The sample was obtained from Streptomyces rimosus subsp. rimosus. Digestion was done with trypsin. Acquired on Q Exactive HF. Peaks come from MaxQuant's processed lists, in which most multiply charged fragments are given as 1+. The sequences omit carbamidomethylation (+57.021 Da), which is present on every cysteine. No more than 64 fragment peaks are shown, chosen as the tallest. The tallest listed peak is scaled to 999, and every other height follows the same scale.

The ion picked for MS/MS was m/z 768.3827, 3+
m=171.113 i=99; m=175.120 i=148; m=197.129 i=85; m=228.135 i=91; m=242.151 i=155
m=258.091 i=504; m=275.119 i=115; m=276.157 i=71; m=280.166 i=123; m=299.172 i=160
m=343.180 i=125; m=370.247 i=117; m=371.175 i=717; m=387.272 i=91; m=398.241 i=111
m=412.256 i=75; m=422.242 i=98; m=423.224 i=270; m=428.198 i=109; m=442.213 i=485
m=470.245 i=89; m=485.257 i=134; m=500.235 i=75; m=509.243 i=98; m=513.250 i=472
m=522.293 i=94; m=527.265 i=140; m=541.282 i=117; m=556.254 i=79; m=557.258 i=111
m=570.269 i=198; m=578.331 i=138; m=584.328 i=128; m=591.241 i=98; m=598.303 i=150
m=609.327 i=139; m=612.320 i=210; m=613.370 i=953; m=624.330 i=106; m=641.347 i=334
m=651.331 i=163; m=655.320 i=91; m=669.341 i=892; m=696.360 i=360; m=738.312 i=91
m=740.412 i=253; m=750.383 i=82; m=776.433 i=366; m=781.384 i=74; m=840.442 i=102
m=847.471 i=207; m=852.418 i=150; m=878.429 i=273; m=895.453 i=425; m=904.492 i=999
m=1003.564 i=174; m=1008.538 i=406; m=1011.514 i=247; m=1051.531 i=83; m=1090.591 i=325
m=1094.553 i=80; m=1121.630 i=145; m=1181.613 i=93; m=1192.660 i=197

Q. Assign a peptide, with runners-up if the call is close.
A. GGDPTYFLNTFSVGAYPELVR, probability 0.99

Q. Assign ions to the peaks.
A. 175.12 is y1, 387.27 is y3, 613.37 is y5, 776.43 is y6, 847.47 is y7, 904.49 is y8, 1003.56 is y9, 1090.59 is y10, 591.24 is b6, 738.31 is b7, 370.25 is y3-NH3, 228.14 is internal-VGA, 509.24 is internal-PTYF

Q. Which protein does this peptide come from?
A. Lipid kinase BmrU (bmrU, A0ABY3YV39), residues 349 to 369.